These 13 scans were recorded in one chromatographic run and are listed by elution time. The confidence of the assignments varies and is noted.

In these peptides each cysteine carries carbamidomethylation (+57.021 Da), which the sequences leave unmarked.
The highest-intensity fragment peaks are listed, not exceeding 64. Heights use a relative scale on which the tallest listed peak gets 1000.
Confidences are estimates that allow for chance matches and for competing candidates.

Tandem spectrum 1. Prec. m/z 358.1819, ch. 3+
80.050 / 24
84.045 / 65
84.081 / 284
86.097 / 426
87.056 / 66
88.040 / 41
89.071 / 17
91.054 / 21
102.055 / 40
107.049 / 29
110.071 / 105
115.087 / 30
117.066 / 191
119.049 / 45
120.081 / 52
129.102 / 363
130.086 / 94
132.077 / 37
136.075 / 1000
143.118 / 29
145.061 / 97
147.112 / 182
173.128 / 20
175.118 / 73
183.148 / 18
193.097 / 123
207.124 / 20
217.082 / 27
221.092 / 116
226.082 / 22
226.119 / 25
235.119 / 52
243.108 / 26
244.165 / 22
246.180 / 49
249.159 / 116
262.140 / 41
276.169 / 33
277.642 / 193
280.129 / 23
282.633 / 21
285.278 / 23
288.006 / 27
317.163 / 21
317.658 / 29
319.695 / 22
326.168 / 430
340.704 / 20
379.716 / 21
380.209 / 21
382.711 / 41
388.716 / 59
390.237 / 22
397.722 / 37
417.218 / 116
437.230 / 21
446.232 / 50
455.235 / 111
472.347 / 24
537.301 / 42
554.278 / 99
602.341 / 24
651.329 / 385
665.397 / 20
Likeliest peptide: SGYLPHNQR with an M+1 precursor 98%
Mods: none
Fragment matches: 136.075 [imm Y], 326.168 [y5++], 86.097 [imm L/I], 651.329 [y5], 277.642 [y4++], 117.066 [a2], 193.097 [internal GY-CO], 417.218 [y3], 221.092 [internal GY], 110.071 [imm H], 554.278 [y4], 145.061 [b2], 175.118 [y1], 87.056 [imm N], 84.045 [imm Q-NH3], 235.119 [internal PH], 382.711 [y6++], 317.658 [y5-NH3++], 243.108 [internal NQ], 280.129 [a3], 207.124 [internal PH-CO]

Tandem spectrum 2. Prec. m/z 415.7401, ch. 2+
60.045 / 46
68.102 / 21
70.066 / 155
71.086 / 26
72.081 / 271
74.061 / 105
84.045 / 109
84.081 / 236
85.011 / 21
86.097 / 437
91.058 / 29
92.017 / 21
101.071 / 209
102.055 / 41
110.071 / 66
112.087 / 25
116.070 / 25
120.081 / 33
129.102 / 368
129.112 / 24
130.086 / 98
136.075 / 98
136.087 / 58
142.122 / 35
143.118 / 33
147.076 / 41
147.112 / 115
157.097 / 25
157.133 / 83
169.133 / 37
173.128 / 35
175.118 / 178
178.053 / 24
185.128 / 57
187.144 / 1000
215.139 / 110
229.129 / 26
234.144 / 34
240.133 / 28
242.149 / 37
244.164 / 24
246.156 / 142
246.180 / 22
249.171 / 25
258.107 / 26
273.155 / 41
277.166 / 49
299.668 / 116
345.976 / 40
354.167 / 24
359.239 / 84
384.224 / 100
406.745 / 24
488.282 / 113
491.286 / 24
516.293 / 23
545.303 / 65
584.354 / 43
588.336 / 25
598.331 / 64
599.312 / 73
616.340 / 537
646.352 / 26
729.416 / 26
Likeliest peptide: TIQEIAR 50%; or TIQELAR 50%
Fragment matches, taking the likeliest candidate: 187.144 [a2], 616.340 [y5], 86.097 [imm L/I], 101.071 [imm Q], 175.118 [y1], 246.156 [y2], 299.668 [y5-H2O++], 488.282 [y4], 215.139 [b2], 84.045 [imm E-H2O], 74.061 [a1], 359.239 [y3], 157.133 [internal IA-CO], 599.312 [y5-NH3], 598.331 [y5-H2O], 185.128 [internal IA], 102.055 [imm E], 242.149 [internal IQ], 258.107 [internal QE], 229.129 [y2-NH3], 112.087 [imm R-NH3], 129.112 [imm R]

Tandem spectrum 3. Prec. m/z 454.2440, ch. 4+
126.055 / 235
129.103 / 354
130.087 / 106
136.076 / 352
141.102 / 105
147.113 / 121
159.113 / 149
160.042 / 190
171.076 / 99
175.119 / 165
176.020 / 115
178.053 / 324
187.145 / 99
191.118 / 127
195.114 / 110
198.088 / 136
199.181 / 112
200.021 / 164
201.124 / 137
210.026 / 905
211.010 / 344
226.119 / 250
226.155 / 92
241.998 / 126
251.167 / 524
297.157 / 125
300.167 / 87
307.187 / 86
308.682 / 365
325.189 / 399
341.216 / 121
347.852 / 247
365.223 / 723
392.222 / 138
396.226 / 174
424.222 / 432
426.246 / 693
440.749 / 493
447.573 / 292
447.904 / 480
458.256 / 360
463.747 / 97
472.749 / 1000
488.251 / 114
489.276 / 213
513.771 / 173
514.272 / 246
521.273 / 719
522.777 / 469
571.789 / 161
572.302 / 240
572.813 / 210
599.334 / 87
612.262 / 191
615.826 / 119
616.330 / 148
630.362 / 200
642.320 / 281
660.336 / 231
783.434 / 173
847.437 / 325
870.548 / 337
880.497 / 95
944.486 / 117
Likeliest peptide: APQVYTIPPPKEQM(ox)AK 35%
Fragment matches: 472.749 [y8++], 521.273 [y9++], 440.749 [y8-CH4SO++], 424.222 [y7++], 325.189 [internal PQV], 129.103 [y1-H2O], 136.076 [imm Y], 847.437 [y7], 642.320 [b6-H2O], 347.852 [y9+++], 660.336 [b6], 489.276 [y9-CH4SO++], 396.226 [b4], 783.434 [y7-CH4SO], 392.222 [y7-CH4SO++], 201.124 [y2-NH3], 297.157 [b3], 147.113 [y1], 944.486 [y8], 488.251 [internal PQVY], 130.087 [y1-NH3], 141.102 [a2], 463.747 [y8-H2O++], 880.497 [y8-CH4SO]

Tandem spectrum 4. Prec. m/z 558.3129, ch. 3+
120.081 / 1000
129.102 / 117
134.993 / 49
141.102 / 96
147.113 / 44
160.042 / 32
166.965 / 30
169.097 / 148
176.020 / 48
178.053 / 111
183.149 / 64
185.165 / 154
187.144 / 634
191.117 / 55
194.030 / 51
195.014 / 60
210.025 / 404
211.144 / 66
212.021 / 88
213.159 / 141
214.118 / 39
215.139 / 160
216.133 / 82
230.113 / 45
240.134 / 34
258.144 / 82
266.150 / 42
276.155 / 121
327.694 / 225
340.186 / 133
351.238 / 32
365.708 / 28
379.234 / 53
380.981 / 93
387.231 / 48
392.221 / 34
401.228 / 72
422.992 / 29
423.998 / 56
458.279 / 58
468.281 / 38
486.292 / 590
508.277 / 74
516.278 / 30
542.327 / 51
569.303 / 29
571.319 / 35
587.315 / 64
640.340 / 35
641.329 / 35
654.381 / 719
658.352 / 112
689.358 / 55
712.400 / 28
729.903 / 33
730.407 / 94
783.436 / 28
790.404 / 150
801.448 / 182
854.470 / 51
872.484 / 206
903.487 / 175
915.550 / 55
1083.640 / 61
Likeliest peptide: NGEVRVLLTNELSAR with an M+2 precursor 55%
Fragment matches: 903.487 [y8], 790.404 [y7], 689.358 [y6]

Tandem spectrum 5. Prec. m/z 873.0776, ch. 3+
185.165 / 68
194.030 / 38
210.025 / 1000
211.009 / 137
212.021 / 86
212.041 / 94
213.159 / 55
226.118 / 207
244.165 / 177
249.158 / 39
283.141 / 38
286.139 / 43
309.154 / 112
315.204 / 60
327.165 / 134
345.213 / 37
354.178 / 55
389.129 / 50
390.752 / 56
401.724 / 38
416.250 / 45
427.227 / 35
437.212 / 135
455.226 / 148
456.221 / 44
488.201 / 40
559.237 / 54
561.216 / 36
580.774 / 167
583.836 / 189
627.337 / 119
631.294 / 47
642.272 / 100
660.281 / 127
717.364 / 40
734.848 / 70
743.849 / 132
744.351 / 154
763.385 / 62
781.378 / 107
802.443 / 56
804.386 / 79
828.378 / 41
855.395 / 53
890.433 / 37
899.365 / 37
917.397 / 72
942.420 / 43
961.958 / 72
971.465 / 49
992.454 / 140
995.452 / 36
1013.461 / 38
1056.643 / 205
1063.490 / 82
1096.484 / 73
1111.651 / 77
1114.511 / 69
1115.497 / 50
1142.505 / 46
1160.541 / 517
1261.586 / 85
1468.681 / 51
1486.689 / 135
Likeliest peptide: VADSDATPAGGATP(ox)GATPAGMSWDATPK with an M+1 precursor 90%
Mods: oxidation on P14
Fragment matches: 1160.541 [y11], 226.118 [internal PAG], 244.165 [y2], 580.774 [y11++], 455.226 [internal PAGGAT], 992.454 [y9], 327.165 [internal TPAG], 660.281 [b7], 642.272 [b7-H2O], 1261.586 [y12], 1063.490 [y10], 804.386 [y7], 1096.484 [b13-H2O], 1114.511 [b13], 354.178 [internal PAGGA], 559.237 [b6], 389.129 [internal ADSD], 631.294 [y12++], 416.250 [y4], 286.139 [b3], 942.420 [b11], 828.378 [b9], 488.201 [b5], 717.364 [y6], 1013.461 [b12], 283.141 [internal PAGG], 345.213 [y3], 995.452 [b12-H2O]

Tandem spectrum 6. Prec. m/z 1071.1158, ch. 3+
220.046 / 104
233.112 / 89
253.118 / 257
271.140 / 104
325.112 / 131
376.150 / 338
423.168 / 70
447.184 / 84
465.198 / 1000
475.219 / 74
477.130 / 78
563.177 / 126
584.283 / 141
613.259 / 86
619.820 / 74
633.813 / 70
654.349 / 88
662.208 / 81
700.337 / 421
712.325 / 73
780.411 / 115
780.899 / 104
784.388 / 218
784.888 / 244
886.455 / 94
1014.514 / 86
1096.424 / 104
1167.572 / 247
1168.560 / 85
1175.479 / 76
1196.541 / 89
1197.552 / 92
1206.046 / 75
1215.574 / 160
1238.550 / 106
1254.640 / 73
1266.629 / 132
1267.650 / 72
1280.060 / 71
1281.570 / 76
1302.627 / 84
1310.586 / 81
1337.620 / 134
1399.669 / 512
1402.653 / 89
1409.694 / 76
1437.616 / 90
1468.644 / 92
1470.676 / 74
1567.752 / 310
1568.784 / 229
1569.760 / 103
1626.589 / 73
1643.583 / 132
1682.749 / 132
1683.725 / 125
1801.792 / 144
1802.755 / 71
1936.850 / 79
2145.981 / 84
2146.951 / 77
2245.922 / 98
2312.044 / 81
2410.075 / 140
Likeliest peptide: MYQGAGGDMGGAMDDDAPAPSGGSGAGPKIEEVD with an M+1 precursor 90%
Mods: none
Fragment matches: 1399.669 [y15], 700.337 [y15++], 1567.752 [y17], 784.888 [y17++ isotope], 784.388 [y17++], 1215.574 [y13], 1643.583 [b17], 1096.424 [b12], 886.455 [y8], 1197.552 [y13-H2O], 233.112 [y2], 1014.514 [y10], 1302.627 [y14], 477.130 [internal MDDD], 423.168 [b3]

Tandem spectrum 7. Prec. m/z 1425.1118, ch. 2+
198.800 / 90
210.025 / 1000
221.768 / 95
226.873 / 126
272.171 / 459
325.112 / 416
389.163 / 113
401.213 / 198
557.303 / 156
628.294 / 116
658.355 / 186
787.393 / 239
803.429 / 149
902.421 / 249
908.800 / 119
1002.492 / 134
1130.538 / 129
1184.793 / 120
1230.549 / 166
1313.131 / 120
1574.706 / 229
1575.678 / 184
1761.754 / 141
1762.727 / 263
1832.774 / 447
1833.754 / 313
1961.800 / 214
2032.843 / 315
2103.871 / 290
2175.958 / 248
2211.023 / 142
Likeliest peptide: SDVSPSTAAAEADEEEEEVDETGVEPR with an M+1 precursor 99%
Mods: none
Fragment matches: 272.171 [y2], 1832.774 [y16], 2032.843 [y18], 2103.871 [y19], 902.421 [y8], 787.393 [y7], 1961.800 [y17], 401.213 [y3], 658.355 [y6], 1230.549 [y23++], 557.303 [y5], 1761.754 [y15], 1130.538 [y10], 389.163 [b4]

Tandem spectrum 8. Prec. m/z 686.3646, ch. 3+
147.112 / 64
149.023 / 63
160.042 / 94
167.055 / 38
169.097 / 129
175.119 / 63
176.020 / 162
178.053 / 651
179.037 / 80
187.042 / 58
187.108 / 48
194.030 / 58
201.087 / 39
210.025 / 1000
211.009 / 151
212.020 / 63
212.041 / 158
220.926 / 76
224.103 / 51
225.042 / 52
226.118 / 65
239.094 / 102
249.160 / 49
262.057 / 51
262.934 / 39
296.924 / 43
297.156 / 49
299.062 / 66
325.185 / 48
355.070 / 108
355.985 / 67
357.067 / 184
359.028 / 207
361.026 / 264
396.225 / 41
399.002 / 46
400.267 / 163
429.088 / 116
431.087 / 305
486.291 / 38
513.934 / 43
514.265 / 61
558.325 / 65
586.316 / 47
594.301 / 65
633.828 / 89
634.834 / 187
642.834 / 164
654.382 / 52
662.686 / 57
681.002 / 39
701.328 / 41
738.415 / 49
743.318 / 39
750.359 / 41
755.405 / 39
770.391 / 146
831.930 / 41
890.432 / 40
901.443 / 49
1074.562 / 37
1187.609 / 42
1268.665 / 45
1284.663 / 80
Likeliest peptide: APQVYTIPPPKEQM(ox)AKDK 25%; or APQVYTIPP(ox)PKEQMAKDK 10%
Fragment matches, taking the likeliest candidate: 642.834 [y11++], 169.097 [b2], 633.828 [y11-H2O++], 1284.663 [y11], 594.301 [y10++], 147.112 [y1], 662.686 [y17+++], 297.156 [b3], 187.108 [y3-NH3++], 1187.609 [y10], 396.225 [b4], 755.405 [b7-H2O]

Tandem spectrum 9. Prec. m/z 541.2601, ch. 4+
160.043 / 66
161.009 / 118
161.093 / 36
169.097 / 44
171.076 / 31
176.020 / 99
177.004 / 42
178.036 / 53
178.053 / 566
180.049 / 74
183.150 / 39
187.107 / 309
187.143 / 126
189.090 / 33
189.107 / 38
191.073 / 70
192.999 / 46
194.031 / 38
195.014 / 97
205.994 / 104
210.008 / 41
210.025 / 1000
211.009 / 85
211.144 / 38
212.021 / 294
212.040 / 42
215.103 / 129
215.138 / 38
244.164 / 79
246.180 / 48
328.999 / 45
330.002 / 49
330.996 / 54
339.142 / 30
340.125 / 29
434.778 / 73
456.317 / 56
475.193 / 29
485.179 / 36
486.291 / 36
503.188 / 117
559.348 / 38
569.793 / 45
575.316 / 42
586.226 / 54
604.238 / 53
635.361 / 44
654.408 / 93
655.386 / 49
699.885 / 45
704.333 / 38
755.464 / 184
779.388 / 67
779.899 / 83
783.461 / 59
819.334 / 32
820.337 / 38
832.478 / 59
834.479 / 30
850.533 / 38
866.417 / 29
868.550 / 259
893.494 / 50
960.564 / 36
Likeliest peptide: HN(deam)SYTCEATHKTSTSPIVK 85%
Mods: deamidation on N2
Mass error: +0.1 ppm
Fragment matches: 503.188 [b4], 779.899 [y14++], 832.478 [y8], 456.317 [y4], 586.226 [b5-H2O], 604.238 [b5], 246.180 [y2], 699.885 [y13++], 635.361 [y12++], 485.179 [b4-H2O], 960.564 [y9], 340.125 [b3], 475.193 [a4]

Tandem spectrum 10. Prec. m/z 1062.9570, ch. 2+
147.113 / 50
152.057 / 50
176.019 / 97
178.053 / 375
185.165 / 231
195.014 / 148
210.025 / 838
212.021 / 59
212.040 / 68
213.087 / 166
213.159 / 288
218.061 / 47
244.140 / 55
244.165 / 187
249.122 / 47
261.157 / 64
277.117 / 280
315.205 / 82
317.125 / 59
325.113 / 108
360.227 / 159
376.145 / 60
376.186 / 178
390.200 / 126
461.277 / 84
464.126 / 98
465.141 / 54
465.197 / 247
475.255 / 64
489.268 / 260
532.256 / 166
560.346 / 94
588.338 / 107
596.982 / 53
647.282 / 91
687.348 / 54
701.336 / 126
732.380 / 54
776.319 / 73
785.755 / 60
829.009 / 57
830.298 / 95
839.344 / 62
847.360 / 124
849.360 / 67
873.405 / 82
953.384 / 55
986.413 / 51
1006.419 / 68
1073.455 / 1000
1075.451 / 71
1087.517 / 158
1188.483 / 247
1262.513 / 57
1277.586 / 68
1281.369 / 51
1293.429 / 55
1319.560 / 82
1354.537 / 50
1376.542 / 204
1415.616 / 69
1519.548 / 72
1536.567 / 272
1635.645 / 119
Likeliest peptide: VLFEVCGMDPEAEDCQPK with an M+1 precursor 99%
Mods: only the fixed ones
Fragment matches: 1073.455 [y9], 213.159 [b2], 277.117 [internal FE], 1536.567 [y13], 489.268 [b4], 1188.483 [y10], 185.165 [a2], 1376.542 [y12], 244.165 [y2], 376.186 [internal FEV], 532.256 [y4], 213.087 [internal DP], 360.227 [b3], 390.200 [internal LFE], 847.360 [y7], 1635.645 [y14], 588.338 [b5], 464.126 [internal CGMD], 560.346 [a5], 647.282 [y5], 461.277 [a4], 776.319 [y6], 1519.548 [y13-NH3], 261.157 [internal LF], 317.125 [internal VCG], 147.113 [y1], 249.122 [internal FE-CO], 218.061 [internal CG]

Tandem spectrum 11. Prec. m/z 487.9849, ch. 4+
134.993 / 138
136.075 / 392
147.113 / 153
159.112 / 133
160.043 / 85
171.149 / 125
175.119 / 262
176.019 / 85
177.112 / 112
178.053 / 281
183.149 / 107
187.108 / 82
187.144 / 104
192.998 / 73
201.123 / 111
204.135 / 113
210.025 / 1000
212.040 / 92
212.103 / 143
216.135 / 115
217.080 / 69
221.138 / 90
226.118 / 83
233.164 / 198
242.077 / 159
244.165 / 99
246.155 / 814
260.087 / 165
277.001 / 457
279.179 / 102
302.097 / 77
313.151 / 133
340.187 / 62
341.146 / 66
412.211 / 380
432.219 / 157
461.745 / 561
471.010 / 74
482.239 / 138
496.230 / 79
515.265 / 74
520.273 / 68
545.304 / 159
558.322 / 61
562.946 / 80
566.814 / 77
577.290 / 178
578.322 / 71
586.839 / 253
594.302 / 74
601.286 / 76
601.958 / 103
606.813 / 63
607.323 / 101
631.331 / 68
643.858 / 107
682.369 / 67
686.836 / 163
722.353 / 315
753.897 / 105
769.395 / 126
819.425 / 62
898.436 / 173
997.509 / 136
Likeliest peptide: FN(deam)GSVACSKVESHLADAR 90%
Mods: deamidation on N2
Mass error: -0.2 ppm
Fragment matches: 246.155 [y2], 722.353 [y13++], 175.119 [y1], 898.436 [y8], 260.087 [internal N(deam)GS], 686.836 [y12++], 242.077 [internal N(deam)GS-H2O], 545.304 [y5], 432.219 [y4], 997.509 [y9], 769.395 [y7], 562.946 [y16+++], 601.286 [y17+++], 682.369 [y6]

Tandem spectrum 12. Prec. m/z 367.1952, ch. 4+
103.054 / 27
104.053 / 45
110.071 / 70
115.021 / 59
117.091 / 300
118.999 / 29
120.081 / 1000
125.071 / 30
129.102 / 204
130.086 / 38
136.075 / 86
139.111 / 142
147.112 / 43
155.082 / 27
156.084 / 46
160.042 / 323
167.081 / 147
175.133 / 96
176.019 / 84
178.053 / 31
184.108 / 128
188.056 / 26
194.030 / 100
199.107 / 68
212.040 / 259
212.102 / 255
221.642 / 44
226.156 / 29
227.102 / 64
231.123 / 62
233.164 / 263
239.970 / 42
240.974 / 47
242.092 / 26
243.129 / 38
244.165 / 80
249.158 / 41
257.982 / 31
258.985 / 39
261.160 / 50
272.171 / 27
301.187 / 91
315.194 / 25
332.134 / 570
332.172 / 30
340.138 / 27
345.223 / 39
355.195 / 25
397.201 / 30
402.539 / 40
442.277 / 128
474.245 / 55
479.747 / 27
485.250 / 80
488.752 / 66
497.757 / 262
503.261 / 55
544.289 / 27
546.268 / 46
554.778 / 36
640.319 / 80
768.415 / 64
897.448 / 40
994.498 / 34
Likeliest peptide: FLPNPEKHW(ox)GPK 75%
Fragment matches: 120.081 [imm F], 233.164 [a2], 497.757 [y8++], 129.102 [y1-H2O], 301.187 [y3], 485.250 [y4-H2O], 244.165 [y2], 640.319 [y5], 110.071 [imm H], 488.752 [y8-H2O++], 768.415 [y6], 503.261 [y4], 261.160 [b2], 546.268 [y9-NH3++], 147.112 [y1], 402.539 [y10+++], 897.448 [y7], 130.086 [y1-NH3], 554.778 [y9++], 332.172 [y8+++], 226.156 [y2-H2O], 355.195 [internal PEK]

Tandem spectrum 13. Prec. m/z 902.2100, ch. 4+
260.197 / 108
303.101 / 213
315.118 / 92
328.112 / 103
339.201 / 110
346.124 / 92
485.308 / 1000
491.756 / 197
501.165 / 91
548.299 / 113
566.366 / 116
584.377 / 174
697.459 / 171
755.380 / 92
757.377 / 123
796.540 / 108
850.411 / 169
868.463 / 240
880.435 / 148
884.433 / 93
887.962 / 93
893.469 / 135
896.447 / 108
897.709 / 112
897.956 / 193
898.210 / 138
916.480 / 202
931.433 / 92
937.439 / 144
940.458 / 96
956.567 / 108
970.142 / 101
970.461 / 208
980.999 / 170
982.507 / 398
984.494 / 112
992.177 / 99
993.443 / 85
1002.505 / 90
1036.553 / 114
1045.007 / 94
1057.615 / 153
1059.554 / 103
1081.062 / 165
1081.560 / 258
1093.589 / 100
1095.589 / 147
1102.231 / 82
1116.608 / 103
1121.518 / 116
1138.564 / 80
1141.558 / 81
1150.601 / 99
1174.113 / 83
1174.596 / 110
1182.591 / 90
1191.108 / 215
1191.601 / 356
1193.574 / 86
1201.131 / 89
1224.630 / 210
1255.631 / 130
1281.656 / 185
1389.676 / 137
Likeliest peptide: AEVNRQGINIEGYSIEGHSIGGHETCVIVPQLK with an M+1 precursor 99%
Mods: only the fixed ones
Fragment matches: 485.308 [y4], 982.507 [b9], 1191.601 [y22++ isotope], 1081.560 [y20++ isotope], 868.463 [b8], 1191.108 [y22++], 1224.630 [b11], 916.480 [y17++], 491.756 [b9++], 897.956 [prec-NH3++++ isotope], 1281.656 [b12], 584.377 [y5], 697.459 [y6], 980.999 [y18++], 1081.062 [y20++], 1057.615 [y9], 1095.589 [b10], 898.210 [prec-NH3++++ 2nd isotope], 1255.631 [y23++], 757.377 [b14-H2O++], 548.299 [b10++], 984.494 [b18++], 897.709 [prec-NH3++++], 339.201 [internal PQL], 796.540 [y7], 956.567 [y8], 260.197 [y2], 970.142 [b27+++], 887.962 [y16++], 755.380 [b7], 1182.591 [y22-NH3++], 1141.558 [b22++]

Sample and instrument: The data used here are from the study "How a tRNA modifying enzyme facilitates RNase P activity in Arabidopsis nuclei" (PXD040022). Species of origin: Nicotiana benthamiana. The sample: material: leaves; extract: immunoprecipitation. Protein digestion was performed with trypsin. The instrument used was Q Exactive.